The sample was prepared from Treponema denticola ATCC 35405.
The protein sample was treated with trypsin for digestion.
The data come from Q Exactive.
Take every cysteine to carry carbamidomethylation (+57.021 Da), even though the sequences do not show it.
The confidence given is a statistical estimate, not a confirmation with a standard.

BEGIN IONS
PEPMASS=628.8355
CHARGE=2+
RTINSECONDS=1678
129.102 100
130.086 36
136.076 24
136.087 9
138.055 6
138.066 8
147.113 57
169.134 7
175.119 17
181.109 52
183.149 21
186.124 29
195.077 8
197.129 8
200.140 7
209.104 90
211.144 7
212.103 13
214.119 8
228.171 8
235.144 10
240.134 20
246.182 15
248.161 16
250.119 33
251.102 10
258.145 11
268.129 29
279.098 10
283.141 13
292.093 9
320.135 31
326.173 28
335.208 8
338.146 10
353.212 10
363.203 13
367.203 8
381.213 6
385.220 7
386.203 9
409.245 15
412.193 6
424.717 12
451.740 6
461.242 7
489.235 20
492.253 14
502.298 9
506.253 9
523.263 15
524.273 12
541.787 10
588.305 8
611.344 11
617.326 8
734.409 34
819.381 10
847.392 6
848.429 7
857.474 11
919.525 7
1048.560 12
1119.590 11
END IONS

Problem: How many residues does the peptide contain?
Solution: Its length is 11 residues.

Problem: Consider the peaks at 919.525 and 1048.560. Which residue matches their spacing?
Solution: Between the peaks lies a gap of 129.035, matching glutamate (E), for which the residue mass is 129.043.

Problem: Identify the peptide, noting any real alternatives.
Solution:
1. HAEGKPIDYVK: 0.99

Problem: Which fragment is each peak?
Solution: 147.11 (y1) | 246.18 (y2) | 409.25 (y3) | 524.27 (y4) | 734.41 (y6) | 919.53 (y8) | 1048.56 (y9) | 209.10 (b2) | 338.15 (b3) | 523.26 (b5) | 367.20 (b7^2) | 848.43 (b8) | 424.72 (b8^2) | 506.25 (b9^2) | 129.10 (y1-18) | 130.09 (y1-17) | 228.17 (y2-18) | 320.14 (b3-18) | 181.11 (a2) | 183.15 (int(PI-28)) | 186.12 (int(GK)) | 211.14 (int(PI)) | 251.10 (int(DY-28)) | 279.10 (int(DY)) | 326.17 (int(PID)) | 386.20 (int(AEGK)) | 489.24 (int(PIDY)) | 588.31 (int(PIDYV)) | 136.08 (Y immonium)